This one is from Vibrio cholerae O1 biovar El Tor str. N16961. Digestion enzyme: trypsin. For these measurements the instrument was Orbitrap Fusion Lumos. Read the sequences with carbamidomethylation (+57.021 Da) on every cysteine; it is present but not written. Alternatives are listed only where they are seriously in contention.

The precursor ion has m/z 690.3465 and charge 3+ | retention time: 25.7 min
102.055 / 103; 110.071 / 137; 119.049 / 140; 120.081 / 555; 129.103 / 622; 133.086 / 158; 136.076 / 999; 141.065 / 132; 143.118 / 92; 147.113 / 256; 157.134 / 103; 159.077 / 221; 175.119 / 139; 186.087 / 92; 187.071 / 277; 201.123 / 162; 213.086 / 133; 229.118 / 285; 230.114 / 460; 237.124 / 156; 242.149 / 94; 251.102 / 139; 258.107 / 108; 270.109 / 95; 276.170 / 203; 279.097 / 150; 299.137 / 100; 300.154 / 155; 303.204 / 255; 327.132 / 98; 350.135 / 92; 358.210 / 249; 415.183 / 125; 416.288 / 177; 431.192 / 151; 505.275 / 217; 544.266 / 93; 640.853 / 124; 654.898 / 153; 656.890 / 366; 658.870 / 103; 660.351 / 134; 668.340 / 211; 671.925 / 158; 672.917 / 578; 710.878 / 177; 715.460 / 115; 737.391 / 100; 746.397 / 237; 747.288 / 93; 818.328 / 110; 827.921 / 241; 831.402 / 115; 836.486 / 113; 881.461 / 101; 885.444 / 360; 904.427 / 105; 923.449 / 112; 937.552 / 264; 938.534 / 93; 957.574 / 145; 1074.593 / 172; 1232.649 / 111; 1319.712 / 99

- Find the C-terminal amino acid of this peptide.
  The residue is lysine (K).

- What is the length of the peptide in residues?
  Length: 20 residues.

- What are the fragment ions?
  147.113 [y1 +K] | 303.204 [y3 +GV] | 416.288 [y4 +I] | 836.486 [y8] | 937.552 [y9 +T] | 1074.593 [y10 +H] | 1232.649 [y12 +SA] | 1319.712 [y13 +S] | 660.351 [y13(2+)] | 710.878 [y14(2+) +T] | 746.397 [y15(2+) +A] | 827.921 [y16(2+) +Y] | 885.444 [y17(2+) +D] | 187.071 [b2 +AD] | 300.154 [b3 +I] | 415.183 [b4 +D] | 129.103 [y1-H2O] | 737.391 [y15-H2O(2+)] | 159.077 [a2] | 350.135 [int(DYA)] | 110.071 [Imm-H] | 136.076 [Imm-Y]

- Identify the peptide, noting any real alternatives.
  ADIDYATSSAHTTYGVIGVK
Match probability: 99%

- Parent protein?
  Small ribosomal subunit protein uS3 (rpsC, Q9KNZ0), residues 180 to 199.